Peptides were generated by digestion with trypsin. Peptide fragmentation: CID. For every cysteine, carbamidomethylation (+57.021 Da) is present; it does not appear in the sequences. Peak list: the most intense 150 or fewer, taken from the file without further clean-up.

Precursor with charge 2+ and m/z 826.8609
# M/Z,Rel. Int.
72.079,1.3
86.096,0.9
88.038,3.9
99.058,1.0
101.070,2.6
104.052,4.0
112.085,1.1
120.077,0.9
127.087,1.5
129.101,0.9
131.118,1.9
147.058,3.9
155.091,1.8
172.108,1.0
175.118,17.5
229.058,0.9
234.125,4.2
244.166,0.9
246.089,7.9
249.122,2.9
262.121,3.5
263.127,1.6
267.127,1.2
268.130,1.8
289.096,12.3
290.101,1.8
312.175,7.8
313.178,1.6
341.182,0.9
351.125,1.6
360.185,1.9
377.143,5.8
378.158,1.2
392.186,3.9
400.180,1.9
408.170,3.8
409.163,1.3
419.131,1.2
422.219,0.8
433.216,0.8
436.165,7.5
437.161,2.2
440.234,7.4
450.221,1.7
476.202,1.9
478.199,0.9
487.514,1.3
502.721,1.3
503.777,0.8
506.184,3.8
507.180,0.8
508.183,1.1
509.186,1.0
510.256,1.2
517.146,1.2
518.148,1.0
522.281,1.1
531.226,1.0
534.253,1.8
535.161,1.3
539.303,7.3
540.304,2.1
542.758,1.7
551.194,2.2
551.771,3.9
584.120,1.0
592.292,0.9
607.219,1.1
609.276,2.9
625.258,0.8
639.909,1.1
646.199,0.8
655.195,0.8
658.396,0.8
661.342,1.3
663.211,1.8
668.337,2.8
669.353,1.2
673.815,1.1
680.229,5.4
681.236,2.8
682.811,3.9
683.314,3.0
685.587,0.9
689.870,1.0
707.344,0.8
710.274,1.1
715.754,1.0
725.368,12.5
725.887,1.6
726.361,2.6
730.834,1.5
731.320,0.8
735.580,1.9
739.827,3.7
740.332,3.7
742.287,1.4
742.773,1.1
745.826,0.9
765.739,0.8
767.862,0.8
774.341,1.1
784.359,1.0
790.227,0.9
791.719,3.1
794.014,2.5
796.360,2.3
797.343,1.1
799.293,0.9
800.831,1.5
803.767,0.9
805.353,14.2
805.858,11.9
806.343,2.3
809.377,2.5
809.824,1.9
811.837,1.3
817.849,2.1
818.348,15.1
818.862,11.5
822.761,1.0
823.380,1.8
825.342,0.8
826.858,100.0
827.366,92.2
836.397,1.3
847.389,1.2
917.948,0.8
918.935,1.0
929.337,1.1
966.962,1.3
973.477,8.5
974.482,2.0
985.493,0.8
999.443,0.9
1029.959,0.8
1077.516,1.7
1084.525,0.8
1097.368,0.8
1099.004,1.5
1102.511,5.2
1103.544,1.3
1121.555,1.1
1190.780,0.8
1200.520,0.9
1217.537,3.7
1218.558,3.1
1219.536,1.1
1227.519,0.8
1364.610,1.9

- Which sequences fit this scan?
  * (carb)-MNFDEFTGEVQHR	90%

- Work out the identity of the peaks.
  imm V = 72.079, imm D = 88.038, imm Q = 101.070, imm M = 104.052, imm R-NH3 = 112.085, imm F = 120.077, a1 = 147.058, y1 = 175.118, int FT = 249.122, b2 = 289.096, b2 isotope = 290.101, y2 = 312.175, y2 isotope = 313.178, int NFD = 377.143, a3 = 408.170, b3-NH3 = 419.131, y3-H2O = 422.219, b3 = 436.165, y3 = 440.234, int NFDE = 506.184, y4-NH3 = 522.281, y4 = 539.303, y4 isotope = 540.304, y9-H2O 2+ = 542.758, b4 = 551.194, y9 2+ = 551.771, y10 2+ = 609.276, b5-NH3 = 663.211, y5 = 668.337, y11-H2O 2+ = 673.815, b5 = 680.229, b5 isotope = 681.236, y11 2+ = 682.811, y11 2+ isotope = 683.314, y6-H2O = 707.344, y6 = 725.368, y12-H2O 2+ = 730.834, y12-NH3 2+ = 731.320, y12 2+ = 739.827, y12 2+ isotope = 740.332, y7-NH3 = 809.377, precursor-H2O 2+ = 817.849, precursor-NH3 2+ = 818.348, precursor 2+ = 826.858, precursor 2+ isotope = 827.366, y8 = 973.477, y8 isotope = 974.482, y9-H2O = 1084.525, b9-NH3 = 1097.368, y9 = 1102.511, y10-NH3 = 1200.520, y10 = 1217.537, y11 = 1364.610

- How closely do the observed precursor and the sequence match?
  Calculation gives m/z 826.8597, hence an error of +1.4 ppm.

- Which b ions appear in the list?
  b2, b3, b4 and b5.

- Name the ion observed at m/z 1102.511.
  The ion at m/z 1102.511 is y9, corresponding to the last 9 residues (EFTGEVQHR), charge 1+.

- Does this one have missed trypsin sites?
  None present.